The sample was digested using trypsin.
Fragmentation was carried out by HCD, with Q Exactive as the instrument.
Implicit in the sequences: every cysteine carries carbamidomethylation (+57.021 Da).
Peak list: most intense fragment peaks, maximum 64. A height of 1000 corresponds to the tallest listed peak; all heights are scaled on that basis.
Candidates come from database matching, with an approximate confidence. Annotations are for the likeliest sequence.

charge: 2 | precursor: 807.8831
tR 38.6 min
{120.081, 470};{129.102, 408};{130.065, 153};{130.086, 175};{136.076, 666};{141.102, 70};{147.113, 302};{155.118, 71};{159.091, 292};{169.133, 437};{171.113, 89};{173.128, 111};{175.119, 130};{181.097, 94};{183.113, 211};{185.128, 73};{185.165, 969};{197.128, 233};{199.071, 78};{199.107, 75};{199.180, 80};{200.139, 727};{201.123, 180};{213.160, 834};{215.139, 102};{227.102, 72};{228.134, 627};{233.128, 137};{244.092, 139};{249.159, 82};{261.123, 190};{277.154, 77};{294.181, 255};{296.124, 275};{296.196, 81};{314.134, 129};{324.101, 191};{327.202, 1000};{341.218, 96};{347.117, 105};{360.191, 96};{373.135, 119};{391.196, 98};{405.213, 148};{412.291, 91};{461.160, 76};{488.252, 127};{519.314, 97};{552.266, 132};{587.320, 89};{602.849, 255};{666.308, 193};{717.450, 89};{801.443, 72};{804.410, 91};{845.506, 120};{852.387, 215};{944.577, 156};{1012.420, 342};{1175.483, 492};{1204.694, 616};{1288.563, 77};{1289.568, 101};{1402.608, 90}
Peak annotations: y1+ 147.113; y2+ 294.181; y4+ 552.266; y5+ 666.308; y6+ 852.387; y7+ 1012.420; y8+ 1175.483; y9+ 1288.563; y10+ 1402.608; b2+ 213.160; b3+ 327.202; y1-H2O+ 129.102; y1-NH3+ 130.086; y2-NH3+ 277.154; y3-H2O+ 405.213; a2+ 185.165; LN-CO internal 200.139; LN internal 228.134; NE internal 244.092; YC internal 324.101; LNI internal 341.218; CW internal 347.117; NEE internal 373.135; NIY internal 391.196; CWN internal 461.160; F immonium 120.081; Y immonium 136.076; W immonium 159.091; y9+ iso1 1289.568
Peptide: VLNIYCWNEEFK [99%]
Formula: C75H107N17O21S; Monoisotopic mass: 1613.7548 Da; Cleavages seen: 9 of 11; Observed mass: 1613.752 Da